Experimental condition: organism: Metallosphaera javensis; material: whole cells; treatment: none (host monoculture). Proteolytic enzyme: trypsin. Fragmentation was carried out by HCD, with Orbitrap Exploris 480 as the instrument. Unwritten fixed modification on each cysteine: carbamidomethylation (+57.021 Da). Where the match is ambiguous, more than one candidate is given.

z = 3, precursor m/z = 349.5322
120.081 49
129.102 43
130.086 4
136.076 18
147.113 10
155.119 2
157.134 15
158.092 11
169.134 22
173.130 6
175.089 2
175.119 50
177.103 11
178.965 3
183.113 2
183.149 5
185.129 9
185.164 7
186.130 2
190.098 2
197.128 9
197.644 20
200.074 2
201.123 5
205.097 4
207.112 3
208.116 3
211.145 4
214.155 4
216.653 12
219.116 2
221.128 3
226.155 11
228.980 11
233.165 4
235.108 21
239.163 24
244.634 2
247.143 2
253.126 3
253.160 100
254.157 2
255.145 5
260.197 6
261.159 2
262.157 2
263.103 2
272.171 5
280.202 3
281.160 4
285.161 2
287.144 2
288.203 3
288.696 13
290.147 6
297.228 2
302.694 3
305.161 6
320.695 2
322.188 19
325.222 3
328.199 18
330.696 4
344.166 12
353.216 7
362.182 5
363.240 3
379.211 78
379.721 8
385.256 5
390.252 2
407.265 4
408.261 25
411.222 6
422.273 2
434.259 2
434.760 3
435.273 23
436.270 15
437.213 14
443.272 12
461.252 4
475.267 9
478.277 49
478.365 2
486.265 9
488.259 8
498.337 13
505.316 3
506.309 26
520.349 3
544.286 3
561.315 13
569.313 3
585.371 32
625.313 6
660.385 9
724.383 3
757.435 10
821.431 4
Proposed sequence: PKPVM(ox)VGFR (almost certain, 99%)
Modifications: oxidation on M5
Calculated monoisotopic mass: 1045.5743 Da
Precursor error: +0.5 ppm
Bond coverage: 8 of 8
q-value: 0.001
Measured neutral mass: 1045.575 Da
Specificity: one end was not made by the enzyme
Annotated peaks:
| m/z | ion |
|---|---|
| 379.21 | y3 |
| 175.12 | y1 |
| 120.08 | immonium F |
| 478.28 | y4 |
| 322.19 | y2 |
| 328.20 | prec-CH4SO^3+ |
| 561.32 | y5-CH4SO |
| 443.27 | y8-CH4SO^2+ |
| 344.17 | int(PVM(ox)) |
| 158.09 | y1-NH3 |
| 226.16 | b2 |
| 757.44 | y7-CH4SO |
| 475.27 | y8^2+ |
| 660.39 | y6-CH4SO |
| 305.16 | y2-NH3 |
| 411.22 | y7^2+ |
| 625.31 | y5 |
| 362.18 | y3-NH3 |
| 461.25 | y4-NH3 |
| 821.43 | y7 |
| 505.32 | b5-CH4SO |
| 325.22 | int(KPV) |
| 724.38 | y6 |
| 569.31 | b5 |
| 422.27 | b4 |
| 285.16 | b5^2+ |